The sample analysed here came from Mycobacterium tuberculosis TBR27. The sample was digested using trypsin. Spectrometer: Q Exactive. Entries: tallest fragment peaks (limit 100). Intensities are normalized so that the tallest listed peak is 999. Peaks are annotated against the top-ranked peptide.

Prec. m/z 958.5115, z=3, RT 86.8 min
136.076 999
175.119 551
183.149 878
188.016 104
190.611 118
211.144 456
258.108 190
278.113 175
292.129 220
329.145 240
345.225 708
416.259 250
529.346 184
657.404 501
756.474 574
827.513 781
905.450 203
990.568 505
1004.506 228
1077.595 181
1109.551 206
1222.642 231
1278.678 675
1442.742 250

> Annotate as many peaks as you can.
  175.119 y1 +R
  345.225 y3 +GL
  416.259 y4 +A
  529.346 y5 +L
  657.404 y6 +Q
  756.474 y7 +V
  827.513 y8 +A
  990.568 y9 +Y
  1077.595 y10 +S
  1278.678 y13 +GGS
  292.129 b3 +YGA
  1109.551 b10
  1222.642 b11 +L
  183.149 internal-LP-CO
  211.144 internal-LP
  278.113 internal-YGG
  136.076 imm. Y

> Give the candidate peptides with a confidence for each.
YGAYLSQLNVLPIYGGSSYAVQLAGLR [very strong, 99%]